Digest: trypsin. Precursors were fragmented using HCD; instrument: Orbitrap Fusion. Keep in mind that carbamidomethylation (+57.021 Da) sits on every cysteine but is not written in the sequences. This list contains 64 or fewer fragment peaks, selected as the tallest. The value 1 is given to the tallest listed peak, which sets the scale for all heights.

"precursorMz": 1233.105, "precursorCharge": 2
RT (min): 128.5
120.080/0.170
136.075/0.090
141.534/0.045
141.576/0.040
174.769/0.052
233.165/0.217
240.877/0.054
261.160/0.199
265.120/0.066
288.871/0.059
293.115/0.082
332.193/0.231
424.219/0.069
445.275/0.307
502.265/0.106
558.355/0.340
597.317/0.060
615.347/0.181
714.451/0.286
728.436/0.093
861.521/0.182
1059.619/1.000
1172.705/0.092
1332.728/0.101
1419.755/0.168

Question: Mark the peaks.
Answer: 332.193 = y3; 445.275 = y4; 558.355 = y5; 714.451 = y7; 861.521 = y8; 1059.619 = y10; 1172.705 = y11; 1332.728 = y12; 1419.755 = y13; 261.160 = b2; 424.219 = b3; 233.165 = a2; 265.120 = YE-CO internal; 293.115 = YE internal; 502.265 = PTFGV internal; 615.347 = PTFGVI internal; 120.080 = immonium F; 136.075 = immonium Y

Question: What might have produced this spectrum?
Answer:
* FIYEGSSDFSCLPTFGVIIGQK (confident)

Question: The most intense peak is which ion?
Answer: You are looking at y10 at m/z 1059.619, which corresponds to the last 10 residues (PTFGVIIGQK), charge 1+.

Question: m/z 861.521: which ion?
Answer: Peak m/z 861.521 -> y8: the last 8 residues (FGVIIGQK), charge 1+.

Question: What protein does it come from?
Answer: Peroxisomal multifunctional enzyme type 2 (HSD17B4, P51659), residues 363 to 384.